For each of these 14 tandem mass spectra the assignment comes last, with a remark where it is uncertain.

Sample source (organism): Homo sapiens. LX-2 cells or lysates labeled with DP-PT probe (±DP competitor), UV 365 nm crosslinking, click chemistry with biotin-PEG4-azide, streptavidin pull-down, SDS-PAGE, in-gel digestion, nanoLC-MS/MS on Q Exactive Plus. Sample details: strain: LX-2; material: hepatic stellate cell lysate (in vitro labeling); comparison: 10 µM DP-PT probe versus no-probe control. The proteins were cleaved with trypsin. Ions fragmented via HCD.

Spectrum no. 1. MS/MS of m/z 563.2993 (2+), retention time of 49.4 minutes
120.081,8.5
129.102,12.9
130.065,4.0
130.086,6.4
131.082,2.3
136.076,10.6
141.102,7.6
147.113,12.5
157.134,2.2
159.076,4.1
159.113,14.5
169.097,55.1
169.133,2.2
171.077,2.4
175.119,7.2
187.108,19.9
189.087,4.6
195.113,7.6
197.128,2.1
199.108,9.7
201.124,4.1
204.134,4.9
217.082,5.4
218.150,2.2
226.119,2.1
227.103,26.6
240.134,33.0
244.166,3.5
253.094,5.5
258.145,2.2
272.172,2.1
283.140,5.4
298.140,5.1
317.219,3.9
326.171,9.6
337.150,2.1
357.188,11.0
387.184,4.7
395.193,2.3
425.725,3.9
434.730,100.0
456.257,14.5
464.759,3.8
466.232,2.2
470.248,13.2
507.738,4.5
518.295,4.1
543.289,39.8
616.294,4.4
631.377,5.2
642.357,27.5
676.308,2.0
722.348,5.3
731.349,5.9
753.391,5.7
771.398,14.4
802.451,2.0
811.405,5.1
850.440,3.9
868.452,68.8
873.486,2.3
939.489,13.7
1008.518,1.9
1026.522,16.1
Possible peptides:
  VSAPEVSVGH[+15.9949]K [favoured, 75%]
  other [outside chance, 25%]
Peak labels: 434.730 -> y8²⁺ | 868.452 -> y8 | 169.097 -> b2-H2O | 543.289 -> y5 | 240.134 -> b3-H2O | 642.357 -> y6 | 227.103 -> int. PE | 187.108 -> b2 | 1026.522 -> y10 | 159.113 -> a2 | 456.257 -> y4 | 771.398 -> y7 | 939.489 -> y9 | 470.248 -> y9²⁺ | 129.102 -> y1-H2O | 147.113 -> y1 | 357.188 -> y3 | 199.108 -> int. PE-CO | 326.171 -> int. PEV | 130.086 -> y1-NH3 | 753.391 -> y7-H2O | 283.140 -> y2-NH3 | 298.140 -> int. APE | 159.076 -> int. SA | 850.440 -> y8-H2O | 425.725 -> y8-H2O²⁺ | 131.082 -> int. SA-CO | 258.145 -> b3 | 466.232 -> b5-H2O | 1008.518 -> y10-H2O

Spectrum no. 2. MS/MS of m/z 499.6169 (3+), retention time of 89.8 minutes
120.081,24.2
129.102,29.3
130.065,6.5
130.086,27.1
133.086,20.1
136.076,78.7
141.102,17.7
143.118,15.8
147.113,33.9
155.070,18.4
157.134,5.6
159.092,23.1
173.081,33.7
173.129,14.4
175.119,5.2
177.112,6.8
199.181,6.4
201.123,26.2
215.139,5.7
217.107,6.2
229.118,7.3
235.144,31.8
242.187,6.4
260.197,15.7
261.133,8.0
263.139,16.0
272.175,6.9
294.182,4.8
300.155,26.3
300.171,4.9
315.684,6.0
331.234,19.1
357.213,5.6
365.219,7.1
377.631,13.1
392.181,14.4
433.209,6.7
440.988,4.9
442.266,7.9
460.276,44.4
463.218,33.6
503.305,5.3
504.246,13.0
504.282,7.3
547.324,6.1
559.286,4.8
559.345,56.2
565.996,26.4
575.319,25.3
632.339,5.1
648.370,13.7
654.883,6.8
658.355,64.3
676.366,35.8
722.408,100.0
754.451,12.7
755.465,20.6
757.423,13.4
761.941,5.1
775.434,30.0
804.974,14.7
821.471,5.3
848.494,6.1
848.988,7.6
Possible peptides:
  VK[+14.0157]DFATVYVEAIK [favoured, 70%]
  VKD[+14.0157]FATVYVEAIK [outside chance, 15%]
The peaks do not settle the modification site.
Peak labels for the first candidate: 722.408 -> y6 | 136.076 -> Imm-Y | 658.355 -> b6-H2O | 559.345 -> y5 | 460.276 -> y4 | 676.366 -> b6 | 147.113 -> y1 | 463.218 -> int. YVEA | 235.144 -> int. VY-CO | 775.434 -> b7 | 129.102 -> y1-H2O | 130.086 -> y1-NH3 | 300.155 -> int. VEA | 201.123 -> int. TV | 575.319 -> b5 | 120.081 -> Imm-F | 331.234 -> y3 | 263.139 -> int. VY | 260.197 -> y2 | 392.181 -> int. YVE | 173.129 -> int. TV-CO | 648.370 -> a6 | 757.423 -> b7-H2O | 442.266 -> y4-H2O | 229.118 -> int. VE | 504.282 -> b4 | 242.187 -> b2 | 547.324 -> a5 | 357.213 -> b3 | 821.471 -> y7

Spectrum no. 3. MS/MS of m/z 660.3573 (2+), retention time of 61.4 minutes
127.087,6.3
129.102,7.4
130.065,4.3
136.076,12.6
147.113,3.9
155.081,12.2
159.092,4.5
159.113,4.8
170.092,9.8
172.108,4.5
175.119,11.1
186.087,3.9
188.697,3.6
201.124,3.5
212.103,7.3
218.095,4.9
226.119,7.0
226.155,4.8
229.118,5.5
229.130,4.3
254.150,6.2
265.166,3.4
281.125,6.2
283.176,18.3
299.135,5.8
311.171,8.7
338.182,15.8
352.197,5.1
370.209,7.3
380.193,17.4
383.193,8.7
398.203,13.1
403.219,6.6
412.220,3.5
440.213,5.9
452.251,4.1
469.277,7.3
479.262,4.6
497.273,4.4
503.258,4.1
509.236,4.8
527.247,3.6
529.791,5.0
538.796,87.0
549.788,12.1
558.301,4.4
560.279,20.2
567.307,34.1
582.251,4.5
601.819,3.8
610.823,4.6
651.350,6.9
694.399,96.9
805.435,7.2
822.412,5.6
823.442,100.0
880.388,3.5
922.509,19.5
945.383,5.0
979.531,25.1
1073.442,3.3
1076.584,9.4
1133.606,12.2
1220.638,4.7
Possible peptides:
  VSGPGVEPH[+15.9949]GVLR [favoured, 65%]
  VSGPGVEP[+15.9949]HGVLR [outside chance, 5%]
  other [outside chance, 30%]
The peaks do not settle the modification site.
Peak labels for the first candidate: 823.442 -> y7 | 694.399 -> y6 | 538.796 -> y10²⁺ | 567.307 -> y11²⁺ | 979.531 -> y9 | 922.509 -> y8 | 380.193 -> b5-H2O | 398.203 -> b5 | 1133.606 -> y11 | 155.081 -> int. GP | 175.119 -> y1 | 1076.584 -> y10 | 383.193 -> int. PGVE | 311.171 -> int. GPGV | 370.209 -> a5 | 469.277 -> a6 | 212.103 -> int. GPG | 805.435 -> y7-H2O | 226.119 -> b3-H2O | 651.350 -> parent-H2O²⁺ | 403.219 -> y7-H2O²⁺ | 127.087 -> int. GP-CO | 254.150 -> int. PGV | 299.135 -> int. SGPG | 229.118 -> int. VE | 529.791 -> y10-H2O²⁺ | 159.113 -> a2 | 1220.638 -> y12 | 479.262 -> b6-H2O | 610.823 -> y12²⁺ | 558.301 -> y11-H2O²⁺ | 497.273 -> b6 | 601.819 -> y12-H2O²⁺ | 412.220 -> y7²⁺ | 201.124 -> int. VE-CO

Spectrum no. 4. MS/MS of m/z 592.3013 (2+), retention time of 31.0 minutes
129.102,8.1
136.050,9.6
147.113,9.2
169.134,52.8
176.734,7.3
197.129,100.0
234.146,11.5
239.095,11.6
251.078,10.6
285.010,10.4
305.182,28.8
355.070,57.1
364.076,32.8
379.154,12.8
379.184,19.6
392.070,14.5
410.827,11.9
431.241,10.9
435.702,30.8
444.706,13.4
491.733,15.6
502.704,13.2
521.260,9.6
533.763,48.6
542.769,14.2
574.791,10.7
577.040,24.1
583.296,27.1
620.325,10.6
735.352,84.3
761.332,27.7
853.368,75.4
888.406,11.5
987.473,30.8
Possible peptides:
  VPVH[+15.9949]DVTDASK [probable, 90%]
Peak labels: 197.129 -> b2 | 735.352 -> y7 | 169.134 -> a2 | 533.763 -> y10-H2O²⁺ | 435.702 -> y8-H2O²⁺ | 987.473 -> y9 | 305.182 -> y3 | 583.296 -> parent-H2O²⁺ | 542.769 -> y10²⁺ | 444.706 -> y8²⁺ | 888.406 -> y8 | 234.146 -> y2 | 431.241 -> b4-H2O | 620.325 -> y6 | 521.260 -> y5 | 147.113 -> y1 | 129.102 -> y1-H2O

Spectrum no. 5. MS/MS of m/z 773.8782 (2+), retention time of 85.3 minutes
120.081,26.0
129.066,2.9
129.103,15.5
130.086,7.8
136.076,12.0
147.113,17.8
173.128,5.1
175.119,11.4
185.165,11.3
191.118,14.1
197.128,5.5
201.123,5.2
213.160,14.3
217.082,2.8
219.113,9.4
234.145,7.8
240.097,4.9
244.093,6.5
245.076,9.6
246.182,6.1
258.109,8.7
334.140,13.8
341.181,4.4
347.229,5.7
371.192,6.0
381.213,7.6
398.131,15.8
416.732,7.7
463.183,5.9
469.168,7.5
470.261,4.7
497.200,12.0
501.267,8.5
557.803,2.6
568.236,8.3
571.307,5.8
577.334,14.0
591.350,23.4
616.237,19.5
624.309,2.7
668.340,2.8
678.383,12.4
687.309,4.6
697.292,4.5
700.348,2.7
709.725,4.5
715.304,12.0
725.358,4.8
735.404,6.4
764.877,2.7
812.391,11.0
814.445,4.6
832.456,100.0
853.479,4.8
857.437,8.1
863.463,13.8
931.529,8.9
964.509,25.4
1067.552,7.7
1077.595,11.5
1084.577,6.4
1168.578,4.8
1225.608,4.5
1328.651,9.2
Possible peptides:
  FADEH[+15.9949]VPGSPFTVK [probable, 90%]
Peak labels: 832.456 -> y8 | 120.081 -> Imm-F | 591.350 -> y5 | 616.237 -> b5 | 147.113 -> y1 | 398.131 -> int. DEH[+15.9949] | 129.103 -> y1-H2O | 191.118 -> a2 | 334.140 -> b3 | 678.383 -> y6 | 715.304 -> b6 | 497.200 -> int. DEH[+15.9949]V | 245.076 -> int. DE | 219.113 -> b2 | 1328.651 -> y12 | 931.529 -> y9 | 130.086 -> y1-NH3 | 416.732 -> y8²⁺ | 1067.552 -> y10-NH3 | 469.168 -> int. ADEH[+15.9949] | 1084.577 -> y10 | 735.404 -> y7 | 246.182 -> y2 | 463.183 -> b4 | 347.229 -> y3 | 197.128 -> int. VP | 201.123 -> int. TV | 173.128 -> int. TV-CO | 687.309 -> a6 | 814.445 -> y8-H2O | 697.292 -> b6-H2O | 341.181 -> int. VPGS | 217.082 -> int. DE-CO | 764.877 -> parent-H2O²⁺ | 700.348 -> y13²⁺

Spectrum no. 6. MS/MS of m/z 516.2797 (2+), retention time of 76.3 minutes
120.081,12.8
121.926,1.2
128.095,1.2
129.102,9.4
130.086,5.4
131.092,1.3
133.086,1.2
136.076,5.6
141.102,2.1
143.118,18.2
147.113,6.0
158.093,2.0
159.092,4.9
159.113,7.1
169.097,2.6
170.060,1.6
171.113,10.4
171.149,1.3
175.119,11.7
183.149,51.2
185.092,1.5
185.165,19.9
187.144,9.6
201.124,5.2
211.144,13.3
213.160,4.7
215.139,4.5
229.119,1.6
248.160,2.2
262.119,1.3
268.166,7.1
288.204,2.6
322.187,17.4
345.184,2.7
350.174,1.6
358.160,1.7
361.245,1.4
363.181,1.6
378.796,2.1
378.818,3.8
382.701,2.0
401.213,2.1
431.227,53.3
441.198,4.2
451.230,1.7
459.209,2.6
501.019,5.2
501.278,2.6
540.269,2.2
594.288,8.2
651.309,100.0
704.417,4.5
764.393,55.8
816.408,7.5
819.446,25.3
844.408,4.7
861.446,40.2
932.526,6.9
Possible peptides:
  VAPLGE[+14.0157]EFR [probable, 85%]
  other [outside chance, 15%]
Peak labels: 651.309 -> y5 | 764.393 -> y6 | 431.227 -> y7²⁺ | 183.149 -> int. PL-CO | 861.446 -> y7 | 143.118 -> a2 | 322.187 -> y2 | 211.144 -> int. PL | 120.081 -> Imm-F | 175.119 -> y1 | 171.113 -> b2 | 594.288 -> y4 | 268.166 -> b3 | 169.097 -> int. AP | 540.269 -> int. PLGE[+14.0157]E | 141.102 -> int. AP-CO | 158.093 -> y1-NH3 | 382.701 -> y6²⁺ | 451.230 -> y3

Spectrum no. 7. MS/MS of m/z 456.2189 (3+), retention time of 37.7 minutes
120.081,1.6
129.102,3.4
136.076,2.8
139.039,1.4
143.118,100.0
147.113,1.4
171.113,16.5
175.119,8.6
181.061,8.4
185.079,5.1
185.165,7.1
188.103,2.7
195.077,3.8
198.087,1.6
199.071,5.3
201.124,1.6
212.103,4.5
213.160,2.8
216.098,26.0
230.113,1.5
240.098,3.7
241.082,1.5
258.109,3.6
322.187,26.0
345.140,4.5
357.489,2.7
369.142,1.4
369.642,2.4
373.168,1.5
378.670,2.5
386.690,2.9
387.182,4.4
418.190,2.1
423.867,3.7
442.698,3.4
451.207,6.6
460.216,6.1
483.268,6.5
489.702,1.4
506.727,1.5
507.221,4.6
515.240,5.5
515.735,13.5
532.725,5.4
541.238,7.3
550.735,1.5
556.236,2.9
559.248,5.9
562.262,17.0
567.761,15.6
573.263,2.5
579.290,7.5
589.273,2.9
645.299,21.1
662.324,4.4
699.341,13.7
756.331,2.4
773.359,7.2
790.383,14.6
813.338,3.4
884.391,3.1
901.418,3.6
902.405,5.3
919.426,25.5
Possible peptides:
  NPFSEQGTEEVK via the M+2 peak [favoured, 65%]
  other [outside chance, 35%]
Peak labels: 919.426 -> y8 | 645.299 -> y6-NH3 | 790.383 -> y7 | 773.359 -> y7-NH3 | 451.207 -> y8-H2O²⁺ | 460.216 -> y8²⁺ | 902.405 -> y8-NH3 | 212.103 -> b2 | 662.324 -> y6 | 387.182 -> y7-NH3²⁺ | 195.077 -> b2-NH3 | 901.418 -> y8-H2O | 129.102 -> y1-H2O | 386.690 -> y7-H2O²⁺ | 120.081 -> Imm-F | 147.113 -> y1

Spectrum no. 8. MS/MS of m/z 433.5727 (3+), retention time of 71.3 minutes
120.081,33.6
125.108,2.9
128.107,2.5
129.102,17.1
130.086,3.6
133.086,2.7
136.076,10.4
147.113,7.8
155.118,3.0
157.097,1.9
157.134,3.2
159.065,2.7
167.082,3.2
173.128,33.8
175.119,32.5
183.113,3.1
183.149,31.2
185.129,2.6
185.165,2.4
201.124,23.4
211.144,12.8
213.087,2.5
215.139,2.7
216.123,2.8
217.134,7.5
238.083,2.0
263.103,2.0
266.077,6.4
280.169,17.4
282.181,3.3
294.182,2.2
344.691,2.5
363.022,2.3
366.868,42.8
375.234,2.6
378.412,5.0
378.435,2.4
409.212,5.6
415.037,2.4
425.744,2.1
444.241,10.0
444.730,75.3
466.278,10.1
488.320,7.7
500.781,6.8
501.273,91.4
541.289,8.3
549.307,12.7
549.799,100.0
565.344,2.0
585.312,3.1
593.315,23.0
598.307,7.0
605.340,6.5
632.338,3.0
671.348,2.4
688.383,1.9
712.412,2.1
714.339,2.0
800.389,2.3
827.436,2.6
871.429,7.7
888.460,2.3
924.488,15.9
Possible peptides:
  LSPLAQ[+0.9840]ELRDR [secure, 99%]
Peak labels: 549.799 -> y9²⁺ | 501.273 -> y8²⁺ | 444.730 -> y7²⁺ | 366.868 -> y9³⁺ | 173.128 -> a2 | 175.119 -> y1 | 183.149 -> int. PL-CO | 201.124 -> b2 | 593.315 -> y10²⁺ | 280.169 -> y4²⁺ | 211.144 -> int. PL | 541.289 -> y9-NH3²⁺ | 871.429 -> y7-NH3 | 409.212 -> y6²⁺ | 282.181 -> int. PLA | 157.134 -> int. LA-CO | 183.113 -> b2-H2O | 185.129 -> int. LA | 344.691 -> y5²⁺ | 671.348 -> y5-NH3 | 888.460 -> y7 | 800.389 -> y6-NH3

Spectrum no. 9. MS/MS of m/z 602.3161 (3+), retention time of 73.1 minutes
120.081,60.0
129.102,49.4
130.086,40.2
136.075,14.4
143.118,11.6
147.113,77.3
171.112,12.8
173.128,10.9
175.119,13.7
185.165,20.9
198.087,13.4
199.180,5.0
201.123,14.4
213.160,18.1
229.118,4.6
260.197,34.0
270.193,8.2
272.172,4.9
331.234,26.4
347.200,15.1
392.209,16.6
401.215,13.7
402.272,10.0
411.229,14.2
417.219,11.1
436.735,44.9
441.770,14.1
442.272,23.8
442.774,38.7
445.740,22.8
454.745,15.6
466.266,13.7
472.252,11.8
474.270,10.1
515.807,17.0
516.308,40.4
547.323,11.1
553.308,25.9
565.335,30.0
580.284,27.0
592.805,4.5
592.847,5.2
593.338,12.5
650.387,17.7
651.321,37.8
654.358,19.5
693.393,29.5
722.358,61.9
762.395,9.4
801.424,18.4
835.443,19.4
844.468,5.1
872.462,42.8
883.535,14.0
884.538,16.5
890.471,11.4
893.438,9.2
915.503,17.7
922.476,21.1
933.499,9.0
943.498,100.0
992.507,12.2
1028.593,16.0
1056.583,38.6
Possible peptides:
  TLPRSSSMAAGLERNGR via the M+2 peak [uncertain, 55%]
  other [uncertain, 45%]
Peak labels: 943.498 -> y9 | 436.735 -> y8²⁺ | 872.462 -> y8 | 651.321 -> b13²⁺ | 801.424 -> y7 | 392.209 -> y7-H2O²⁺ | 401.215 -> y7²⁺ | 175.119 -> y1 | 472.252 -> y9²⁺

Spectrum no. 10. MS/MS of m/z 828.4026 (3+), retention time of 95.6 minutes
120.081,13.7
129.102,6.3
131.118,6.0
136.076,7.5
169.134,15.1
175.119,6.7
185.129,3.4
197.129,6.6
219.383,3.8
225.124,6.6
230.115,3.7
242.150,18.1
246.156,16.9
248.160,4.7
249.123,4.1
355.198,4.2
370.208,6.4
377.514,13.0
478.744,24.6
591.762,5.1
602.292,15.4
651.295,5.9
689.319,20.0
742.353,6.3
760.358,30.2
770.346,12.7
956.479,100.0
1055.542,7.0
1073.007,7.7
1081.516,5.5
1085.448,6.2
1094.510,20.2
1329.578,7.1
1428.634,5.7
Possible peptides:
  FNEEHIP[+15.9949]DSPFVVPVASPSGDAR [uncertain, 60%]
  FNEEH[+15.9949]IPDSPFVVPVASPSGDAR [outside chance, 10%]
  other [outside chance, 30%]
The peaks do not settle the modification site.
Peak labels for the first candidate: 956.479 -> y10 | 760.358 -> y8 | 478.744 -> y10²⁺ | 689.319 -> y7 | 246.156 -> y2 | 602.292 -> y6 | 169.134 -> int. VP-CO | 120.081 -> Imm-F | 770.346 -> b6 | 1329.578 -> b11 | 1055.542 -> y11 | 175.119 -> y1 | 197.129 -> int. VP | 742.353 -> y8-H2O | 1085.448 -> b9 | 1428.634 -> b12 | 591.762 -> b10²⁺ | 355.198 -> int. PVAS

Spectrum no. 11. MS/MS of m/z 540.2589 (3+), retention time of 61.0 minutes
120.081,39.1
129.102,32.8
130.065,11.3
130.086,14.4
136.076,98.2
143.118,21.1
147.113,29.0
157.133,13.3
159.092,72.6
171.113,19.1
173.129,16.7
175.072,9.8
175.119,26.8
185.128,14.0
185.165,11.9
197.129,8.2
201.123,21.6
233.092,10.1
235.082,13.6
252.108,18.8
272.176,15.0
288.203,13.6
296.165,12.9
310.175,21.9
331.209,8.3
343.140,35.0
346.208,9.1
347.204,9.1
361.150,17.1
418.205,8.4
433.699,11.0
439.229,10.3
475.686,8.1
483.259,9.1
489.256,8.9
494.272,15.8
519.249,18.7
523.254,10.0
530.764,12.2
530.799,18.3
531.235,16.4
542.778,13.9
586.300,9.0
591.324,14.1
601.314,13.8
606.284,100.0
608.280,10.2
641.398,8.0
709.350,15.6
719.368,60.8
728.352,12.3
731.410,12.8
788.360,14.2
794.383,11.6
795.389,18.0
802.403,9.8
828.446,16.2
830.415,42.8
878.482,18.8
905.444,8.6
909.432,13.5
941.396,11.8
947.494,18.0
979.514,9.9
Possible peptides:
  YNEQHVP[+15.9949]GSPFTAR [favoured, 70%]
  other [outside chance, 30%]
Peak labels: 136.076 -> Imm-Y | 830.415 -> y8-H2O | 120.081 -> Imm-F | 175.119 -> y1 | 947.494 -> y9 | 494.272 -> y4 | 591.324 -> y5 | 542.778 -> y10²⁺ | 296.165 -> y5²⁺ | 728.352 -> y13²⁺ | 347.204 -> y3

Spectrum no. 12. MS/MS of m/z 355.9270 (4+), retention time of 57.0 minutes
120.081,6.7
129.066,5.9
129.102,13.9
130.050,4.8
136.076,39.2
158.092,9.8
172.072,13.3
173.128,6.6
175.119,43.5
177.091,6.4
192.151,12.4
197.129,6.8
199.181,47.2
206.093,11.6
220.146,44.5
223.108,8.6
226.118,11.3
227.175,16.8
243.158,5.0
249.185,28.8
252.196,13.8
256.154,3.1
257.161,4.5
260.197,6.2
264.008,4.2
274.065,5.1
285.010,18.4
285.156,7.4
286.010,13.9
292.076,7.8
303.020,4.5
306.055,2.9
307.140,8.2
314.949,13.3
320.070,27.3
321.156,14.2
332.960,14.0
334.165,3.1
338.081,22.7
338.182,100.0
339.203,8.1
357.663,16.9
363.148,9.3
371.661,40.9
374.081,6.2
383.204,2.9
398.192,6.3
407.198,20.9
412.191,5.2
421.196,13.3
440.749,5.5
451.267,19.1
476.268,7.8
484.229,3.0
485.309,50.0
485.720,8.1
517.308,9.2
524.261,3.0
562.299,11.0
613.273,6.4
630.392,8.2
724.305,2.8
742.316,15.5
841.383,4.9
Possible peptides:
  KW[+31.9898]HEEVEIYR [probable, 90%]
Peak labels: 338.182 -> y2 | 175.119 -> y1 | 371.661 -> b5²⁺ | 136.076 -> Imm-Y | 451.267 -> y3 | 742.316 -> b5 | 321.156 -> y2-NH3 | 421.196 -> b6²⁺ | 562.299 -> y4-H2O | 158.092 -> y1-NH3 | 363.148 -> b5-NH3²⁺ | 307.140 -> b4²⁺ | 485.720 -> b7²⁺ | 613.273 -> b4 | 412.191 -> b6-H2O²⁺ | 841.383 -> b6 | 484.229 -> b3 | 724.305 -> b5-H2O

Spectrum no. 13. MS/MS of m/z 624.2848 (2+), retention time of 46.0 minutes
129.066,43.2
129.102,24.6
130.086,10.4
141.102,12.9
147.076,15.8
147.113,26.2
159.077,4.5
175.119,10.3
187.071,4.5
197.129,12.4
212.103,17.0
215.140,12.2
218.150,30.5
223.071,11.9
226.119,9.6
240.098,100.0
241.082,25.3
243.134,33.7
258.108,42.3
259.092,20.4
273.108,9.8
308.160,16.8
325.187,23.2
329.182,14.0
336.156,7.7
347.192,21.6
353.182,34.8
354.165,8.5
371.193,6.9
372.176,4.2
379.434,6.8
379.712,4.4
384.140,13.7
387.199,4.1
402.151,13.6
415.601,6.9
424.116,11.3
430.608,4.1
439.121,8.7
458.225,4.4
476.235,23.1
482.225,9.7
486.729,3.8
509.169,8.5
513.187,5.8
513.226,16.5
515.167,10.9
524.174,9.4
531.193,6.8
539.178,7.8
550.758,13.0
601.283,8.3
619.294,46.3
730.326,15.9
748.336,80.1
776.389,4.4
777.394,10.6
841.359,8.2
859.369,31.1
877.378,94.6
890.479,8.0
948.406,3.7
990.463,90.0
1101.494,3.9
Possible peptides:
  EQLEEE[+14.0157]EEAK [probable, 90%]
Peak labels: 240.098 -> b2-H2O | 877.378 -> y7 | 990.463 -> y8 | 748.336 -> y6 | 619.294 -> y5 | 258.108 -> b2 | 353.182 -> b3-H2O | 243.134 -> int. LE | 859.369 -> y7-H2O | 218.150 -> y2 | 147.113 -> y1 | 241.082 -> b2-NH3 | 129.102 -> y1-H2O | 476.235 -> y4 | 347.192 -> y3 | 259.092 -> int. EE | 730.326 -> y6-H2O | 329.182 -> y3-H2O | 384.140 -> int. EEE[+14.0157]-H2O | 402.151 -> int. EEE[+14.0157] | 550.758 -> y9-H2O²⁺ | 215.140 -> int. LE-CO | 130.086 -> y1-NH3 | 273.108 -> int. EE[+14.0157] | 482.225 -> b4-H2O | 354.165 -> b3-NH3 | 601.283 -> y5-H2O | 371.193 -> b3 | 531.193 -> int. EEE[+14.0157]E | 458.225 -> y4-H2O | 372.176 -> int. LEE | 1101.494 -> y9-NH3 | 486.729 -> y8-H2O²⁺

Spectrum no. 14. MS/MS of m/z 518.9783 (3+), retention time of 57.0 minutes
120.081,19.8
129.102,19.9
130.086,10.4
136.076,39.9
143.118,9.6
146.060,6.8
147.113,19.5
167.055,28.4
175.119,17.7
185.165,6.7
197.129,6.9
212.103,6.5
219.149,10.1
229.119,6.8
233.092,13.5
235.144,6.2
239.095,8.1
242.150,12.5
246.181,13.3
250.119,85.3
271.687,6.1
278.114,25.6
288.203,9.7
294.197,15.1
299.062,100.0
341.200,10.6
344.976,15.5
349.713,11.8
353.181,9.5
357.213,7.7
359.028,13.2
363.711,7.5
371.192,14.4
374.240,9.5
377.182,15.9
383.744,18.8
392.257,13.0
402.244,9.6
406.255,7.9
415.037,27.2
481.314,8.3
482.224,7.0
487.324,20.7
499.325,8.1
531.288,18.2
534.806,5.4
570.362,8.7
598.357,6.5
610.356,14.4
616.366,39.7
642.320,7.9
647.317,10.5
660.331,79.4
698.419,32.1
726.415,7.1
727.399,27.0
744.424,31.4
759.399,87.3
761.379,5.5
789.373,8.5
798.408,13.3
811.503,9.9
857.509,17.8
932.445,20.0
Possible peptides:
  K[+14.0157]KVEAQLQELQVK [uncertain, 55%]
  KK[+14.0157]VEAQLQELQVK [outside chance, 20%]
  KKVE[+14.0157]AQLQELQVK [outside chance, 15%]
The peaks do not settle the modification site.
Peak labels for the first candidate: 616.366 -> y5 | 698.419 -> b6 | 744.424 -> y6 | 727.399 -> y6-NH3 | 487.324 -> y4 | 129.102 -> y1-H2O | 147.113 -> y1 | 857.509 -> y7 | 371.192 -> int. LQE | 246.181 -> y2 | 349.713 -> b6²⁺ | 341.200 -> b6-NH3²⁺ | 130.086 -> y1-NH3 | 811.503 -> b7 | 374.240 -> y3 | 353.181 -> int. LQE-H2O | 570.362 -> b5 | 481.314 -> b4-H2O | 499.325 -> b4 | 406.255 -> b7²⁺ | 357.213 -> y3-NH3 | 363.711 -> y6-H2O²⁺ | 726.415 -> y6-H2O | 598.357 -> y5-H2O | 534.806 -> b9²⁺